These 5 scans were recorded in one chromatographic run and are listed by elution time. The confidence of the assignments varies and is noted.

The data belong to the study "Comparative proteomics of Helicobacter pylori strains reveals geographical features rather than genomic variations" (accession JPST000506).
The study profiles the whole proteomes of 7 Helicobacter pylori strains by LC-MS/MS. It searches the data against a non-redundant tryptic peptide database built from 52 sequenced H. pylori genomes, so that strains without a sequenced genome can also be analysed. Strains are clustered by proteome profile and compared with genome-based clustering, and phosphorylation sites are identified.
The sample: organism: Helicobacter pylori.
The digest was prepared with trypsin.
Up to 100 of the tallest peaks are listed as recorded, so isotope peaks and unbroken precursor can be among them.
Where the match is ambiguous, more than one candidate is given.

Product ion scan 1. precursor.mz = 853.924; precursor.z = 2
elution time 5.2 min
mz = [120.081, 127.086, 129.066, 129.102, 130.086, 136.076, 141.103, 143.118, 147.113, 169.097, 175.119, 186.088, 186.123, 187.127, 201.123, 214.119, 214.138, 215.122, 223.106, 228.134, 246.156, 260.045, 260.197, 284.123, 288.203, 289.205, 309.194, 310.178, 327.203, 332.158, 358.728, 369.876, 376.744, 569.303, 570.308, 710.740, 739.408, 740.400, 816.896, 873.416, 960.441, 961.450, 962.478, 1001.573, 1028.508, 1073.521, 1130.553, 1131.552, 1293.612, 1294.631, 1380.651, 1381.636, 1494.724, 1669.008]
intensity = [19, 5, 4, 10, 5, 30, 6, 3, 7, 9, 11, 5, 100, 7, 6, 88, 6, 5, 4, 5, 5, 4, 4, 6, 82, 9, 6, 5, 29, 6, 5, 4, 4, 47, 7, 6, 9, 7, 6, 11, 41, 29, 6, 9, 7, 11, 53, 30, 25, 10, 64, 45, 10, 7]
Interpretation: NVISYGLSSYGYDIR [99%]
Monoisotopic mass: 1705.8312 Da
Ions assigned:
immonium Y: 136.076
y1: 175.119
a2: 186.123
a2 isotope: 187.127
internal-IS: 201.123
b2: 214.119
b2 isotope: 215.122
y2: 288.203
y2 isotope: 289.205
b3-H2O: 309.194
b3-NH3: 310.178
b3: 327.203
y7: 873.416
y8: 960.441
y8 isotope: 961.450
y9: 1073.521
y10: 1130.553
y10 isotope: 1131.552
y11: 1293.612
y12: 1380.651

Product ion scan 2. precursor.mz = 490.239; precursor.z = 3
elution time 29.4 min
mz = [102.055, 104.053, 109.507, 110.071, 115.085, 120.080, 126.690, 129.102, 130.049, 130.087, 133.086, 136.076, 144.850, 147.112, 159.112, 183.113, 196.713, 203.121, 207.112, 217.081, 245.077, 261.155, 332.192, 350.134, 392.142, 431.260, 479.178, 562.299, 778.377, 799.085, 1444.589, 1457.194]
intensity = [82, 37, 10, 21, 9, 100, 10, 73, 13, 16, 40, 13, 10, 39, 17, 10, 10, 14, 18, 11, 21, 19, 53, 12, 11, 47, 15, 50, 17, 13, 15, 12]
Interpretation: VSFDELSEMVANK [99%]
Monoisotopic mass: 1467.6915 Da
Ions assigned:
immonium E: 102.055
immonium M: 104.053
immonium F: 120.080
y1-H2O: 129.102
y1-NH3: 130.087
y1: 147.112
a2: 159.112
internal-SE: 217.081
internal-DE: 245.077
y2: 261.155
y3: 332.192
internal-SFD: 350.134
internal-FDE: 392.142
y4: 431.260
internal-SFDE: 479.178
y5: 562.299
y7: 778.377

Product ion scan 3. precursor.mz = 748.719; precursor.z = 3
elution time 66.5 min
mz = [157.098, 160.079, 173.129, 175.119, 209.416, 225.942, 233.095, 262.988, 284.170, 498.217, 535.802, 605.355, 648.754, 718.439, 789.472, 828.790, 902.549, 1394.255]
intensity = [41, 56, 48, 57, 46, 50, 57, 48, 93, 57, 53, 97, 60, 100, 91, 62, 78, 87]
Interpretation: MTDQLHETLDSALALALHHK [45%]; alternatively MTDQLHETLDSAIALALHHK [45%]
Mass alone cannot separate the I and L versions.
Ions assigned under the best match:
b2: 233.095
y2: 284.170
y5: 605.355
y6: 718.439
y7: 789.472
y8: 902.549

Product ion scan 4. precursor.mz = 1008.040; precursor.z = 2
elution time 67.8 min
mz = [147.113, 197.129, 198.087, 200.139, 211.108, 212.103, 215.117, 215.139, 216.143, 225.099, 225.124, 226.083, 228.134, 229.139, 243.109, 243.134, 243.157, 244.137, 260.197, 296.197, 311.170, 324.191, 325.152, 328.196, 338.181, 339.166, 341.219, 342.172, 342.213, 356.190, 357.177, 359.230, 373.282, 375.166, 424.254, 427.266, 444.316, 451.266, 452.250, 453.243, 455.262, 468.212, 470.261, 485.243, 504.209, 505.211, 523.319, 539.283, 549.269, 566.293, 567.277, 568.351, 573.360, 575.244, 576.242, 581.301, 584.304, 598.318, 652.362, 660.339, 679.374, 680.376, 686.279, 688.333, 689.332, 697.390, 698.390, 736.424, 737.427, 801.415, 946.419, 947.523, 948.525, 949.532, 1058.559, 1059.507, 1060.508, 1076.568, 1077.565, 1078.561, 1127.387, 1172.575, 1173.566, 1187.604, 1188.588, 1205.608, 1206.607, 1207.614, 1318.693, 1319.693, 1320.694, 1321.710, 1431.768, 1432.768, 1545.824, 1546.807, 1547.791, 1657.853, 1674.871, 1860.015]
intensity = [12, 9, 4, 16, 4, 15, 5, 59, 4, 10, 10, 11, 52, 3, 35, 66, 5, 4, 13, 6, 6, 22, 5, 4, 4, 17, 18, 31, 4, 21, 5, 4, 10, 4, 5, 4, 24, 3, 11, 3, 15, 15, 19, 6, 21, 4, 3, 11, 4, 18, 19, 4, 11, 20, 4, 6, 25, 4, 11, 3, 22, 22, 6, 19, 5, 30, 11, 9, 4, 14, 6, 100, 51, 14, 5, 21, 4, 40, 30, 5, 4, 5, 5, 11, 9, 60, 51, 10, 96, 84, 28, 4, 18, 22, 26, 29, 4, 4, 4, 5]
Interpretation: EIVQNILEEPNYEALLK [99%]
Monoisotopic mass: 2014.0623 Da
Ions assigned:
y1: 147.113
internal-VQ-CO: 200.139
internal-PN: 212.103
a2: 215.139
a2 isotope: 216.143
b2-H2O: 225.124
internal-VQ: 228.134
internal-VQ isotope: 229.139
internal-QN: 243.109
b2: 243.134
b2 isotope: 244.137
y2: 260.197
b3-H2O: 324.191
internal-IVQ: 341.219
y3: 373.282
internal-PNY: 375.166
y4: 444.316
b4-H2O: 452.250
internal-IVQN: 455.262
b4: 470.261
internal-EPNY: 504.209
internal-EPNY isotope: 505.211
b5-H2O: 566.293
b5-NH3: 567.277
y5: 573.360
internal-PNYEA: 575.244
b5: 584.304
b6-H2O: 679.374
internal-PNYEAL: 688.333
internal-PNYEAL isotope: 689.332
b6: 697.390
b6 isotope: 698.390
y6: 736.424
y6 isotope: 737.427
y8: 947.523
y8 isotope: 948.525
y8 2nd isotope: 949.532
y9-H2O: 1058.559
y9: 1076.568
y9 isotope: 1077.565
y9 2nd isotope: 1078.561
y10-H2O: 1187.604
y10-NH3: 1188.588
y10: 1205.608
y10 isotope: 1206.607
y10 2nd isotope: 1207.614
y11: 1318.693
y11 isotope: 1319.693
y11 2nd isotope: 1320.694
y12: 1431.768
y12 isotope: 1432.768
y13: 1545.824

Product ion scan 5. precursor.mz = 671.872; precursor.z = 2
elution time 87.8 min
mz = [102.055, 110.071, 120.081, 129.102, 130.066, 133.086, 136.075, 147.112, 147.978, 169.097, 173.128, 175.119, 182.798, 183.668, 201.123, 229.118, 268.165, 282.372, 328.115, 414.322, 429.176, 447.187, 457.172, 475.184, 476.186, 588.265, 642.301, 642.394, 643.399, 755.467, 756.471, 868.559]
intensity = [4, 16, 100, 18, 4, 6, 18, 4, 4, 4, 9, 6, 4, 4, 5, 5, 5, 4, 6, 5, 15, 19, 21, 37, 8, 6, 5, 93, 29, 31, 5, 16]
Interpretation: [-17.0265]-QESFLLPAVISR [90%]
Monoisotopic mass: 1341.7293 Da
Ions assigned:
immonium E: 102.055
immonium F: 120.081
internal-PA: 169.097
internal-IS-CO: 173.128
y1: 175.119
internal-IS: 201.123
internal-PAV: 268.165
b3: 328.115
a4: 447.187
b4-H2O: 457.172
b4: 475.184
b4 isotope: 476.186
b5: 588.265
y6: 642.394
y6 isotope: 643.399
y7: 755.467
y7 isotope: 756.471
y8: 868.559